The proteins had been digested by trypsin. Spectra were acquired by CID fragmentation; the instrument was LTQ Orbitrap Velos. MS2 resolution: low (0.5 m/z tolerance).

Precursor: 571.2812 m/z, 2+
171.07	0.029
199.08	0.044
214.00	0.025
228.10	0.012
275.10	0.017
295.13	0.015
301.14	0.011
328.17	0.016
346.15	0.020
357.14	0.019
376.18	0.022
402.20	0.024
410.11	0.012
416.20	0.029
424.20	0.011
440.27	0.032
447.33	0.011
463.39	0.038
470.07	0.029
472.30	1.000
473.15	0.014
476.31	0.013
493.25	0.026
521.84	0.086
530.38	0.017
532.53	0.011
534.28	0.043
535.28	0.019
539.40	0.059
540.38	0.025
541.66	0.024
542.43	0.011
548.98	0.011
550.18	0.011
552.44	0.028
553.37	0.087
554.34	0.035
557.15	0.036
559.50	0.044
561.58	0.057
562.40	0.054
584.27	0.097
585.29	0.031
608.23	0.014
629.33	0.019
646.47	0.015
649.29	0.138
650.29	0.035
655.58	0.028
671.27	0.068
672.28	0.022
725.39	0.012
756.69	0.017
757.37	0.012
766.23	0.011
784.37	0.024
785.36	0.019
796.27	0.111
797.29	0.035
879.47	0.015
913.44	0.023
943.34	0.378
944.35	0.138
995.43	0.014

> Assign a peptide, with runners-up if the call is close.
VVFM(ox)DSATGAK
Posterior probability: 99%

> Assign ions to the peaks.
a2 = 171.07 | b2 = 199.08 | b3 = 346.15 | y4 = 376.18 | y9 2+ = 472.30 | b4 = 493.25 | y10 2+ = 521.84 | y6 = 534.28 | y6 isotope = 535.28 | y7 = 649.29 | y7 isotope = 650.29 | y8 = 796.27 | y8 isotope = 797.29 | y9 = 943.34 | y9 isotope = 944.35

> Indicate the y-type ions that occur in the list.
y4, y6, y7, y8, y9 and y10.